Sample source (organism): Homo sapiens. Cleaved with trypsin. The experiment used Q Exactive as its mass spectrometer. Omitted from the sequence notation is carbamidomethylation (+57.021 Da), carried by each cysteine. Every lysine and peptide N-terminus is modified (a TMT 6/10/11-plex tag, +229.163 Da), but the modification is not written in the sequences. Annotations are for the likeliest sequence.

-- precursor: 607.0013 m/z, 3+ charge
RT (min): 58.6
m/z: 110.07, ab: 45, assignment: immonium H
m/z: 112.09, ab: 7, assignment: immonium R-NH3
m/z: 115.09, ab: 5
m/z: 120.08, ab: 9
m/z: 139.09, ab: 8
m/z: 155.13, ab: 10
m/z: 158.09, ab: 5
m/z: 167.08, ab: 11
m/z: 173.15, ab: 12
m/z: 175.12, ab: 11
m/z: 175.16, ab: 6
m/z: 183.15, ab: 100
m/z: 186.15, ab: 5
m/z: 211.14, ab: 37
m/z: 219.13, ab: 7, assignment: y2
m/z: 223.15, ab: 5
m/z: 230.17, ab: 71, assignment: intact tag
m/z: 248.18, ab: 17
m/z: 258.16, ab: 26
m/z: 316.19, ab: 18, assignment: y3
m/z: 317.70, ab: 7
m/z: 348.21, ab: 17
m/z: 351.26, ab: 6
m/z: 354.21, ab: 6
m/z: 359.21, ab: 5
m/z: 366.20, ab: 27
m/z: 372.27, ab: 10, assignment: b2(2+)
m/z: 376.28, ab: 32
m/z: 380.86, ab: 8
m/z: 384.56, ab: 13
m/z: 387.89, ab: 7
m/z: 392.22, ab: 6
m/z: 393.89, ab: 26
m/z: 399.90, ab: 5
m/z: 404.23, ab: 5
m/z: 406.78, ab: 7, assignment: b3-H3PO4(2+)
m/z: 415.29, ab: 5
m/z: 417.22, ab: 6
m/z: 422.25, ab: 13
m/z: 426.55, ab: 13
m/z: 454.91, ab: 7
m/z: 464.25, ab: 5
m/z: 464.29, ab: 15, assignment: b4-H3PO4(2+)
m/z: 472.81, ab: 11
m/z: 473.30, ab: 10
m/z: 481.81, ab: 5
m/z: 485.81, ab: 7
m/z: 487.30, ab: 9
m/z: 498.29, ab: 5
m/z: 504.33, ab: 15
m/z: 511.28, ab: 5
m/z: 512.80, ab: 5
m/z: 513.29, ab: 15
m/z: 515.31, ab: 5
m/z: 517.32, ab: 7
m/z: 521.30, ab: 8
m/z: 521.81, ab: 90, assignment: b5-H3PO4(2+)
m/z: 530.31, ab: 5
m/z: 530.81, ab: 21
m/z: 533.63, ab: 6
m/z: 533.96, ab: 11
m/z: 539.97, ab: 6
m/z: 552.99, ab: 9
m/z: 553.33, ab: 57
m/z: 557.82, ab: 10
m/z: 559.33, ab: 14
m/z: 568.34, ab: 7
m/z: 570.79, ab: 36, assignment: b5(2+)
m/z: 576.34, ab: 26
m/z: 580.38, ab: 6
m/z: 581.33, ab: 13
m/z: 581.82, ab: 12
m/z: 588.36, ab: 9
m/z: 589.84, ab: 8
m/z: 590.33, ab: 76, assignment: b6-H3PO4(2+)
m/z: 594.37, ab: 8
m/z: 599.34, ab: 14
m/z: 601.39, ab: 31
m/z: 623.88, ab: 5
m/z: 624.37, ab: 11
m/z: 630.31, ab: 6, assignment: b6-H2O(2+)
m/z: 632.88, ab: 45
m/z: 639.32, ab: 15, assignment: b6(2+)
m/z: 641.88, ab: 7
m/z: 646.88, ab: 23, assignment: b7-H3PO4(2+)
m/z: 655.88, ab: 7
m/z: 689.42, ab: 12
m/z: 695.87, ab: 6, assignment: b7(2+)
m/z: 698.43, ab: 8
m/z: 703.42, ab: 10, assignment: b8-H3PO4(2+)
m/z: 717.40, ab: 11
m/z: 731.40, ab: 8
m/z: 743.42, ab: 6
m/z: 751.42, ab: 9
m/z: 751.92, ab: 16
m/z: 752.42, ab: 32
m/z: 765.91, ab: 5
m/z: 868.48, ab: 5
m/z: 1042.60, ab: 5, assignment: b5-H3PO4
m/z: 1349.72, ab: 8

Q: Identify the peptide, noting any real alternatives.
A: {"KRS(+79.97)DDHLIPIS": "99%"}

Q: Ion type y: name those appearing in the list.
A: y2 and y3.

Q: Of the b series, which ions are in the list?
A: b2, b5, b6 and b7.